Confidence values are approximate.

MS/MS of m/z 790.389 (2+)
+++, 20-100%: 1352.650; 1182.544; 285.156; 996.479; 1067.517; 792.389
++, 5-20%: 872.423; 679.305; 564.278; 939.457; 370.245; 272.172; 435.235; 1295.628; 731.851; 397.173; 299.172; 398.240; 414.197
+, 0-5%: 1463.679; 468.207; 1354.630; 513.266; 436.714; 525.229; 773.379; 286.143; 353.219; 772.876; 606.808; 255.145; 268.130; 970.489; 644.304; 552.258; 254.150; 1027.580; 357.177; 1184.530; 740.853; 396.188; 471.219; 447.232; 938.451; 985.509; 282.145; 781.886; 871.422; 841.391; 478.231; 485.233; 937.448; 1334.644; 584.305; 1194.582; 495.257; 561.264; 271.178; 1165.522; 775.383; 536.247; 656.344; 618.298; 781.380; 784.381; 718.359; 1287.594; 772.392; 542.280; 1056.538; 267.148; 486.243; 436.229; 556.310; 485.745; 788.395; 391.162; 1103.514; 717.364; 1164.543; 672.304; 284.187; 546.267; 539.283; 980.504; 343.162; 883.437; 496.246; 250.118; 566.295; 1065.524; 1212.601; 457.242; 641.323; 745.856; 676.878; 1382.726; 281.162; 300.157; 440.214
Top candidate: VQGIDAGFIDEYPR
Estimated confidence: 99%
Modified residues: none; Molecular formula: C71H106N18O23; Share of listed intensity explained: 77%; Order taken from the database: P13-R14
Fragment matches:
| m/z | ion |
|---|---|
| 255.15 | y2-NH3 |
| 267.15 | b3-H2O |
| 268.13 | b3-NH3 |
| 272.17 | y2 |
| 285.16 | b3 |
| 299.17 | internal QGI |
| 300.16 | internal IDA |
| 357.18 | internal GIDA |
| 370.25 | a4 |
| 391.16 | internal DAGF |
| 398.24 | b4 |
| 414.20 | internal QGID |
| 435.24 | y3 |
| 495.26 | b5-H2O |
| 513.27 | b5 |
| 546.27 | y4-H2O |
| 556.31 | a6 |
| 564.28 | y4 |
| 566.30 | b6-H2O |
| 584.31 | b6 |
| 641.32 | b7 |
| 679.31 | y5 |
| 731.85 | y13-H2O++ |
| 740.85 | y13++ |
| 781.38 | precursor-H2O++ |
| 781.89 | precursor-NH3++ |
| 788.40 | b8 |
| 792.39 | y6 |
| 939.46 | y7 |
| 996.48 | y8 |
| 1067.52 | y9 |
| 1164.54 | y10-H2O |
| 1165.52 | y10-NH3 |
| 1182.54 | y10 |
| 1295.63 | y11 |
| 1334.64 | y12-H2O |
| 1352.65 | y12 |
| 1463.68 | y13-NH3 |

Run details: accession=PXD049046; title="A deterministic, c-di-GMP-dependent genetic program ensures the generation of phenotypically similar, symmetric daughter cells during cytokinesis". Derived from Myxococcus xanthus. Recorded for this sample: material: cells; treatment: biotin 100 µM and cephalexin 35 µg/ml; time: 4 h; medium: 1% CTT liquid medium; extract: streptavidin enrichment of biotinylated proteins, on-bead tryptic digest. Digestion of the proteins employed trypsin. Fragment spectra were generated by HCD and measured on Orbitrap Exploris 480.